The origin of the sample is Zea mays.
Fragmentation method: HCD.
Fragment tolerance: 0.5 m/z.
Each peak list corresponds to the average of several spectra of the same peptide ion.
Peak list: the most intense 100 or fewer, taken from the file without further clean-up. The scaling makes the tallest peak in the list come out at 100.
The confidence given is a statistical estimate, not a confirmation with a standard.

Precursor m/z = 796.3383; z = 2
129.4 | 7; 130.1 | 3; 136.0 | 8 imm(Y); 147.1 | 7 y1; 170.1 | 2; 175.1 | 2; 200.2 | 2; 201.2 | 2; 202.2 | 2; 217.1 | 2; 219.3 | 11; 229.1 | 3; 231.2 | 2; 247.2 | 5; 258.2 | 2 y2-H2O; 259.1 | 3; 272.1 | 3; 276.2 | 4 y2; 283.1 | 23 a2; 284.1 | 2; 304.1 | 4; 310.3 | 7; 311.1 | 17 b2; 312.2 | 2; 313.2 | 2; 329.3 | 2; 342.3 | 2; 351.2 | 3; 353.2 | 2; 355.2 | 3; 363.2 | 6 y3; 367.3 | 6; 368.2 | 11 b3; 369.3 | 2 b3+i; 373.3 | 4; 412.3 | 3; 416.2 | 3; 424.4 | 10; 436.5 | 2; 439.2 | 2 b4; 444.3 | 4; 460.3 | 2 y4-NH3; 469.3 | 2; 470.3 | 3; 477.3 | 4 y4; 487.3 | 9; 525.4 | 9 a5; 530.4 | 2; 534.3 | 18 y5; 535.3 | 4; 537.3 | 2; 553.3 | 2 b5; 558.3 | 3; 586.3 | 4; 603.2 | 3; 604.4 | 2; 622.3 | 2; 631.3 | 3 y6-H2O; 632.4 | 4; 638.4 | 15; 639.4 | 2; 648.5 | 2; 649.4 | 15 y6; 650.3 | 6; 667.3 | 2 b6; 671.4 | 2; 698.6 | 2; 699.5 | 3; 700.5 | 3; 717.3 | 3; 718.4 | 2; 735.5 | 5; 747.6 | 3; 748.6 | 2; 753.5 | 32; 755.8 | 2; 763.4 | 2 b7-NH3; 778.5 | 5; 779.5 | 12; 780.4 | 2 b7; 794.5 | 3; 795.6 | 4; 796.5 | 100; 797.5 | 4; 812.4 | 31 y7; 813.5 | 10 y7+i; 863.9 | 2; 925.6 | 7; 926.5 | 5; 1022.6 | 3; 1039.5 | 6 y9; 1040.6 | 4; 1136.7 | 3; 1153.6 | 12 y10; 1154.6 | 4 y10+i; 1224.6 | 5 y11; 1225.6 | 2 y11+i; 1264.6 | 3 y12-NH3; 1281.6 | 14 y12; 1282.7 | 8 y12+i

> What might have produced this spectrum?
M[+15.9949]YGANNIYDGNSEK
Confidence: 99%